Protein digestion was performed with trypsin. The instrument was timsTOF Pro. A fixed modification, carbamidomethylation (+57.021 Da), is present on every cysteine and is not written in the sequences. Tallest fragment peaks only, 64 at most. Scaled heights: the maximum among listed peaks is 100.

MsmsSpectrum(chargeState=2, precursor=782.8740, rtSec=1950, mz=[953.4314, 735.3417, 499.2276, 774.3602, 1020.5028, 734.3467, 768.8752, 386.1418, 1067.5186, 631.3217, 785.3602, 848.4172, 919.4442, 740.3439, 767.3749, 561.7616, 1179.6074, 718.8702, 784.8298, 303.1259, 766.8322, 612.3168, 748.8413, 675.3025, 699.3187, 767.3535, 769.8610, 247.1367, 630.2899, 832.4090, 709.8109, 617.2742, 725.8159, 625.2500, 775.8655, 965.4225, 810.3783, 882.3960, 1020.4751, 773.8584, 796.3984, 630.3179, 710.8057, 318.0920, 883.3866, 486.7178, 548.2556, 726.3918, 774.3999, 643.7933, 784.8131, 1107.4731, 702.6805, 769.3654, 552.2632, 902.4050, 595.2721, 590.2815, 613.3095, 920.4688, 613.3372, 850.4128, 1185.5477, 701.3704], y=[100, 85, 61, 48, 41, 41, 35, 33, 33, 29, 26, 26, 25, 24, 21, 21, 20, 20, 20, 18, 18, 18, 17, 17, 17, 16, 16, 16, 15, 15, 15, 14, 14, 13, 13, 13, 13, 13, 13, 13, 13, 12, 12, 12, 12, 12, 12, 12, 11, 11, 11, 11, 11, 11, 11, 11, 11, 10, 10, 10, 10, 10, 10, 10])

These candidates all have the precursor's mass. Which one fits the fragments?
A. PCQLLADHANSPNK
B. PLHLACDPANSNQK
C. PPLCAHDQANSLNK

PCQLLADHANSPNK, choice A.

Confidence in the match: 0.99
Identified fragments:
ion	m/z
y6	630.3179
y7	767.3749
y8	882.3960
y9	953.4314
y11	1179.6074
y13^2	734.3467
b3	386.1418
b4	499.2276
b5	612.3168
b13^2	709.8109
b11-H2O^2	595.2721
b12-H2O^2	643.7933
p-H2O^2	773.8584
p-NH3^2	774.3602